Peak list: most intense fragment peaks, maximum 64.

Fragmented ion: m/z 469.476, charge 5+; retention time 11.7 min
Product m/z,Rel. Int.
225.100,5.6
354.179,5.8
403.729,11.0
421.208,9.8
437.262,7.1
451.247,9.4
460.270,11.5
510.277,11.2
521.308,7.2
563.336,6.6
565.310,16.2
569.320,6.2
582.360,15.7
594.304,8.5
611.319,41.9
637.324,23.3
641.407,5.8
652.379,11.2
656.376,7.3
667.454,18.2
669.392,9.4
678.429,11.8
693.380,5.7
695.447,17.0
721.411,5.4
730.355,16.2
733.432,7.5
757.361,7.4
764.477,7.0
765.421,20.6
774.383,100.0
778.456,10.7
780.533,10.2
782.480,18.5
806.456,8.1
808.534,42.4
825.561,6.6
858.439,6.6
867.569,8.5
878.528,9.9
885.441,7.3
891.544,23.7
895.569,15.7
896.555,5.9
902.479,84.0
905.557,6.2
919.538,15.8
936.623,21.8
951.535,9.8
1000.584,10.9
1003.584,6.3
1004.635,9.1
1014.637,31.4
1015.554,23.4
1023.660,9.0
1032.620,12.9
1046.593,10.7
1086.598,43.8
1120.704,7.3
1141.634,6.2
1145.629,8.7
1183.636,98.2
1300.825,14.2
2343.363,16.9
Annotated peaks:
354.179	y3 +PTH
510.277	y4 +R
611.319	y5 +T
774.383	y6 +Y
902.479	y7 +K
1015.554	y8 +I
1086.598	y9 +A
1183.636	y10 +P
656.376	y11 2+ +K
225.100	b2 +HS
693.380	b6
806.456	b7 +L
403.729	b7 2+
919.538	b8 +I
460.270	b8 2+
1032.620	b9 +L
594.304	y5-NH3
757.361	y6-NH3
885.441	y7-NH3
1014.637	b9-H2O
778.456	a7
891.544	a8
1004.635	a9
2343.363	prec
582.360	PSRKL internal
695.447	PSRKLI internal
Candidate: HSPSRKLILKPAIKYTRPTH
P(correct): 0.99
Not ruled out: n/a
Modified residues: none
Elemental formula: C107H179N33O26
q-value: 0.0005
Residues whose order the peaks leave open: H1-S2, P3-K6, P18-H20

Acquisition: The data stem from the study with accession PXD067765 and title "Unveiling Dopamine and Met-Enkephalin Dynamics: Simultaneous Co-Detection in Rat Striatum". The origin of the sample is Rattus norvegicus. Released neuropeptides captured on C18 microbeads placed on striatal slices, eluted and analysed by nanoLC-nanoESI-TIMS-MS/MS on a Bruker timsTOF Pro 2. Conditions of this sample: material: striatal slice releasate; extract: C18 microbead capture. Proteolytic digestion was not part of the sample preparation. Acquisition was done on timsTOF Pro 2.